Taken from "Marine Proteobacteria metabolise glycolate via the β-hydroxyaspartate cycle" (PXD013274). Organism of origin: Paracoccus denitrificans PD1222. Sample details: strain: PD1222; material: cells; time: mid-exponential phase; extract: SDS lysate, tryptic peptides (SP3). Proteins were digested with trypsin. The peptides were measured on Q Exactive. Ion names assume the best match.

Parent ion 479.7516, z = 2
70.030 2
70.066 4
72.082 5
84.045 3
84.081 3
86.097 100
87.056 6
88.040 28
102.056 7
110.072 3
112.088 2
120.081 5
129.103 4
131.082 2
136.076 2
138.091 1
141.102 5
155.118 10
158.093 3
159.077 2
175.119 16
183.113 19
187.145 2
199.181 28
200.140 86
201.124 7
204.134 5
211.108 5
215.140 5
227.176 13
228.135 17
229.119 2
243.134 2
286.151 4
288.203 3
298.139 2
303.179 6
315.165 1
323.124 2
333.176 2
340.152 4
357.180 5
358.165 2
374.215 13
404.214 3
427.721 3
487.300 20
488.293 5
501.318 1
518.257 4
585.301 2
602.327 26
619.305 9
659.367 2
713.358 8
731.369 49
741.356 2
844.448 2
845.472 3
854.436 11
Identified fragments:
y1 175.119
y2 303.179
y3 374.215
y4 487.300
y5 602.327
y6 731.369
y7 844.448
b2 228.135
b3 357.180
y1-NH3 158.093
y2-NH3 286.151
y5-NH3 585.301
y6-H2O 713.358
b2-NH3 211.108
b3-NH3 340.152
a1 87.056
a2 200.140
internal-DL-CO 201.124
internal-LE-CO 215.140
internal-DL 229.119
internal-LE 243.134
immonium E-H2O 84.045
immonium L/I 86.097
immonium D 88.040
immonium E 102.056
immonium R-NH3 112.088
Rank 1: NLEDLAQR (99%)
Elemental formula: C39H67N13O15
Protein: Hydrolase or acyltransferase (Pden_1652, A1B2K5)
Location: 145-152
Neutral mass: 957.489 Da
Order not fixed by the main ion series: none
Another precursor seems to contribute: LLITNAEGK, charge 2, m/z 479.78; its peaks: y2 204.134, b2 227.176, y3 333.176, y4 404.214, y5 518.257, y6 619.305, y8 845.472